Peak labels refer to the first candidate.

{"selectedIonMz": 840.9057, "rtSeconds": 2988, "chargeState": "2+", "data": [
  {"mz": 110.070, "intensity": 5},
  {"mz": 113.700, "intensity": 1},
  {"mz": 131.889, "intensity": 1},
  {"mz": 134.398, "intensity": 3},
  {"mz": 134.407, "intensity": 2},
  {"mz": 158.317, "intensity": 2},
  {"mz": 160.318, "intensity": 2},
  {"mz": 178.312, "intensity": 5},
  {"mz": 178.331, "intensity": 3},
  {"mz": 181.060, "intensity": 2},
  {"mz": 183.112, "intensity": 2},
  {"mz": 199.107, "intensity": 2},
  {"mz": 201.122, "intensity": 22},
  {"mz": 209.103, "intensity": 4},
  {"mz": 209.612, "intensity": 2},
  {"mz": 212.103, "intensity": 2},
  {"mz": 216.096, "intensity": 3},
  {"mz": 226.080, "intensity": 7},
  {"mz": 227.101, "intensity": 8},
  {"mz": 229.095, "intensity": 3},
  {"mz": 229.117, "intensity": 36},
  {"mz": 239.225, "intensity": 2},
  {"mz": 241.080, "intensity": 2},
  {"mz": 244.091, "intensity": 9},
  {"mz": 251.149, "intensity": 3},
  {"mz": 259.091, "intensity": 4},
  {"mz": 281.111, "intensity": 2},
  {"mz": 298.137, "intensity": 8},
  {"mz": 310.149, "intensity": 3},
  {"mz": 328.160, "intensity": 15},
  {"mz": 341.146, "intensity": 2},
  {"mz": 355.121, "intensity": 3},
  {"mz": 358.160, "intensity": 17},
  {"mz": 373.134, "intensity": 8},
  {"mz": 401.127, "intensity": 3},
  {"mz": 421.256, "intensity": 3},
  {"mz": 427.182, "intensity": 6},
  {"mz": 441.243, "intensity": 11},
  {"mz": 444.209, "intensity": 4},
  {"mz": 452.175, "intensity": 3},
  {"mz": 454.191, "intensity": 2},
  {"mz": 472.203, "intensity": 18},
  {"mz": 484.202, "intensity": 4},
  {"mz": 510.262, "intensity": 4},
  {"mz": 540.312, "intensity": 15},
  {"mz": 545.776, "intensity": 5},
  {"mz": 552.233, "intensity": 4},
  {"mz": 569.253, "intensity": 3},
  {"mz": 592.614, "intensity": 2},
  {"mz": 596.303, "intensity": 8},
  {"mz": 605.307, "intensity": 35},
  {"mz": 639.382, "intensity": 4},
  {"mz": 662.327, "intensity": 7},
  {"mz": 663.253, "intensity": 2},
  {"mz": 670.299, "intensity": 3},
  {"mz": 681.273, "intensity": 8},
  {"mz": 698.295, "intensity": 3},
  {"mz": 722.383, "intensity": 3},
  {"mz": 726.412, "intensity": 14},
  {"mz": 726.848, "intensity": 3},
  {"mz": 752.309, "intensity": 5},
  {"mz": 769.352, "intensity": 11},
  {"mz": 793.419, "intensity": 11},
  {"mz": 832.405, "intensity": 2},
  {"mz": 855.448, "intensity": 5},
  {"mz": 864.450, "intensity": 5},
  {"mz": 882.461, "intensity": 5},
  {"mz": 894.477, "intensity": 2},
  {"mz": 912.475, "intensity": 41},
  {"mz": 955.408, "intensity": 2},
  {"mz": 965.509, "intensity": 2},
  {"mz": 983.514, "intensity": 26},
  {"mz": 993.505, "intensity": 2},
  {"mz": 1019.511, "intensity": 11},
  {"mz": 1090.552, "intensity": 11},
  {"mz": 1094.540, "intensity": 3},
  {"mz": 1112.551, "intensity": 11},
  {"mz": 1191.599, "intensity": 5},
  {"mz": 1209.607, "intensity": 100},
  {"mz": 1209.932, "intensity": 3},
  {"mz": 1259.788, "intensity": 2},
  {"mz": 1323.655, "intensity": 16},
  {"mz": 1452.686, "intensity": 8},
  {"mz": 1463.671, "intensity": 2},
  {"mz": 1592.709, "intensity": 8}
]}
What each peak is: 328.16 [y3 +HAT], 441.24 [y4 +L], 540.31 [y5 +V], 639.38 [y6 +V], 726.41 [y7 +S], 855.45 [y8 +E], 912.48 [y9 +G], 983.51 [y10 +A], 1112.55 [y11 +E], 1209.61 [y12 +P], 605.31 [y12(2+)], 1323.66 [y13 +N], 662.33 [y13(2+)], 1452.69 [y14 +E], 726.85 [y14(2+)], 229.12 [b2 +VE], 358.16 [b3 +E], 472.20 [b4 +N], 569.25 [b5 +P], 698.30 [b6 +E], 955.41 [b9 +AGE], 310.15 [y3-H2O], 894.48 [y9-H2O], 965.51 [y10-H2O], 1094.54 [y11-H2O], 1191.60 [y12-H2O], 596.30 [y12-H2O(2+)], 454.19 [b4-H2O], 552.23 [b5-NH3], 681.27 [b6-NH3], 752.31 [b7-NH3], 201.12 [a2], 444.21 [a4], 670.30 [a6], 199.11 [int(PE-CO)], 209.10 [int(HA)], 212.10 [int(NP)], 216.10 [int(EN-CO)], 226.08 [int(EN-H2O)], 227.10 [int(PE)], 241.08 [int(EE-H2O)], 244.09 [int(EN)], 251.15 [int(LH)], 259.09 [int(EE)], 298.14 [int(PEA)], 341.15 [int(ENP)], 355.12 [int(EEN-H2O)], 373.13 [int(EEN)], 421.26 [int(VLHA)], 484.20 [int(PEAGE)], 110.07 [imm. H]
ID: VEENPEAGESVVLHAT, probability 0.99
Modified residues: none; Calculated mass: 1679.8002 Da; Matched intensity: 80%; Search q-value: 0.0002; Precursor neutral mass: 1679.797 Da; Specificity: one end was not made by the enzyme; Residues the ladder does not order: V1-E2, H14-T16

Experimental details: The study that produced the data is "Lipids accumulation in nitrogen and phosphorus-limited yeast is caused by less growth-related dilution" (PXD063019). The study covers Yarrowia lipolytica and Rhodotorula toruloides. Experimental condition: strain: IFO0880; material: cells; method: label-free data-dependent acquisition, Orbitrap Fusion Lumos. The protease used was trypsin. Peptide fragmentation: HCD.